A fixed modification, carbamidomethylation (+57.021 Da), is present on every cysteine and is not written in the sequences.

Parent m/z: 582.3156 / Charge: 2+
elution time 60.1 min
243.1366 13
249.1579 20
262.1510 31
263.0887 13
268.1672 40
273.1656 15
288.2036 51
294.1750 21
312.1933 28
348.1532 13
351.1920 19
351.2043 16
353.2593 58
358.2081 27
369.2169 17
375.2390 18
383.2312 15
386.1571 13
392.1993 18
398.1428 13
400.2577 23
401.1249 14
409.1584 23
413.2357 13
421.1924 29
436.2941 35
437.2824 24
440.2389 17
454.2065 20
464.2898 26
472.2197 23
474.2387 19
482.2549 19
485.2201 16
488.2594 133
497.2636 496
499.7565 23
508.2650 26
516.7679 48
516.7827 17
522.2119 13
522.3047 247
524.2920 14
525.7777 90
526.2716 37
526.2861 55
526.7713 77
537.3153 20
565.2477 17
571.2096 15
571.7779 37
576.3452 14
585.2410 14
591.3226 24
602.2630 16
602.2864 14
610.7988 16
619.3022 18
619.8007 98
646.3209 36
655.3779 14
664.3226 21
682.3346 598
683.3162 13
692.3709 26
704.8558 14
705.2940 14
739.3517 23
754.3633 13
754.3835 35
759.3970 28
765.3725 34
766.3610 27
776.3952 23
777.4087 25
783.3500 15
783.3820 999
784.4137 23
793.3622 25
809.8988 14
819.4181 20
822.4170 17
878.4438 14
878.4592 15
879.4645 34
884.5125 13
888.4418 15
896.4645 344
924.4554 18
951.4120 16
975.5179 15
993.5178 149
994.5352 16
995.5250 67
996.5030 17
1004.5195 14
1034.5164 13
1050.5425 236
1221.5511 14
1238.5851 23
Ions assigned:
262.1510  y2 +SR
375.2390  y3 +I
522.3047  y4 +F
682.3346  y5 +C
783.3820  y6 +T
392.1993  y6++
896.4645  y7 +L
993.5178  y8 +P
497.2636  y8++
1050.5425  y9 +G
525.7777  y9++
268.1672  b3 +IGP
358.2081  y3-NH3
664.3226  y5-H2O
765.3725  y6-H2O
766.3610  y6-NH3
878.4592  y7-H2O
975.5179  y8-H2O
488.2594  y8-H2O++
516.7679  y9-H2O++
464.2898  b5-H2O
312.1933  int. PLT
369.2169  int. GPLT
421.1924  int. CFI
472.2197  int. PLTC
Sequence: IGPLTCFISR (prob. 0.99)
Modifications: only the fixed ones | Elemental formula: C52H86N14O14S | Precursor error: -0.2 ppm | Explained intensity: 68% | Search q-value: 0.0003 | Measured neutral mass: 1162.617 Da | Order not fixed by the main ion series: S9-R10

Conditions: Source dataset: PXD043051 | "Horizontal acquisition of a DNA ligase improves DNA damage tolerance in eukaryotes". The sample was sourced from Adineta vaga. The sample: material: whole animal soluble protein extract. The protease used was trypsin. The experiment used timsTOF Pro as its mass spectrometer.